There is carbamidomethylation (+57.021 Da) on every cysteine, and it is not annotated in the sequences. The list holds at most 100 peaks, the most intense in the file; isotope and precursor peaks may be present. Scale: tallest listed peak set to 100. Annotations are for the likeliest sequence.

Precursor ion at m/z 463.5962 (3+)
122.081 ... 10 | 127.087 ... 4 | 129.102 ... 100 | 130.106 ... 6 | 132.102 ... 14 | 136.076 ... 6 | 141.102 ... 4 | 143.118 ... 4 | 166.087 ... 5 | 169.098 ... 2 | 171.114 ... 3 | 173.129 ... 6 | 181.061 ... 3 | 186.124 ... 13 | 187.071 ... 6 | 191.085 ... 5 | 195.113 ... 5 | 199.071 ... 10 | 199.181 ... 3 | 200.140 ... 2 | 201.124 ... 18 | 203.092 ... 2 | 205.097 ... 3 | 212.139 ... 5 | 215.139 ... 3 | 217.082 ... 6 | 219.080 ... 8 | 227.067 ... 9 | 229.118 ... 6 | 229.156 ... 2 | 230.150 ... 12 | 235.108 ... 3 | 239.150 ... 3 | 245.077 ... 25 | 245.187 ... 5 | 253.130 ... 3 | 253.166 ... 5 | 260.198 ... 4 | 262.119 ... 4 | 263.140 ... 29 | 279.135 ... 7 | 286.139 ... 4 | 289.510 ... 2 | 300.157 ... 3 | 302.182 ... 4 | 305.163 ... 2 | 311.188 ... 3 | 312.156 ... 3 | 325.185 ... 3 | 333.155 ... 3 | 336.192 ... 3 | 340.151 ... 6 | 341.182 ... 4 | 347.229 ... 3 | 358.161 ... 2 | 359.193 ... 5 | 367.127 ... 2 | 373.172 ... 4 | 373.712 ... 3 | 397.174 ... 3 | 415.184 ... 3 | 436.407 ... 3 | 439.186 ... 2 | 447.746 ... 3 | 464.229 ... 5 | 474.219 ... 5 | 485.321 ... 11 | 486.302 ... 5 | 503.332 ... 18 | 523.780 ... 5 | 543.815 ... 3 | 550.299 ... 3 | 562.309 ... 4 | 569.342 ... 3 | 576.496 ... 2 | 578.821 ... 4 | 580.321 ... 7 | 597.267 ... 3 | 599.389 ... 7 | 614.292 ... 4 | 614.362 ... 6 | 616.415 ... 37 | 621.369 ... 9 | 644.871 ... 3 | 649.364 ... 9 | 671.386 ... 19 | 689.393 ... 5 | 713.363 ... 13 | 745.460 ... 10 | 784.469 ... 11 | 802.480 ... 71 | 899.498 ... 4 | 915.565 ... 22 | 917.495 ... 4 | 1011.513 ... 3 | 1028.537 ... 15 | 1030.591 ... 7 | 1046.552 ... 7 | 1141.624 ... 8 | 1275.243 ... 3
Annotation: 132.102 [y1] | 260.198 [y2] | 347.229 [y3] | 503.332 [y4] | 616.415 [y5] | 745.460 [y6] | 802.480 [y7] | 915.565 [y8] | 1030.591 [y9] | 580.321 [y10(2+)] | 230.150 [b2] | 359.193 [b3] | 474.219 [b4] | 485.321 [y4-18] | 486.302 [y4-17] | 599.389 [y5-17] | 784.469 [y7-18] | 1141.624 [y10-18] | 212.139 [b2-18] | 341.182 [b3-18] | 286.139 [int DLG] | 300.157 [int LGE] | 340.151 [int EDL-18] | 358.161 [int EDL] | 373.172 [int KED] | 415.184 [int EDLG]
Proposed peptide: TKEDLGEIRSKL (prob. 99%)
PTMs: none
Formula: C59H105N17O21
Calculated mass: 1387.7671 Da
Precursor error: -0.2 ppm
Intensity explained: 36%
Bonds covered: 10 of 11
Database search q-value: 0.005
From protein: Large ribosomal subunit protein uL10 (rplp-0, Q93572)
Position in protein: 91-102
Protein's organism: Caenorhabditis elegans

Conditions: Biological source: Caenorhabditis elegans. Sample details: strain: syp-4::ha(ie29); gfp::cosa-1(meIs8); genotype: HA-tagged SYP-4, GFP-tagged COSA-1; material: meiotic nuclei from germline; time: young adult (48 hours after L1); medium: peptone-enriched nematode growth medium with E. coli OP50; treatment: bait: anti-HA antibody (SYP-4::HA); extract: anti-HA immunoprecipitation, in-gel digestion. The protease here was chymotrypsin.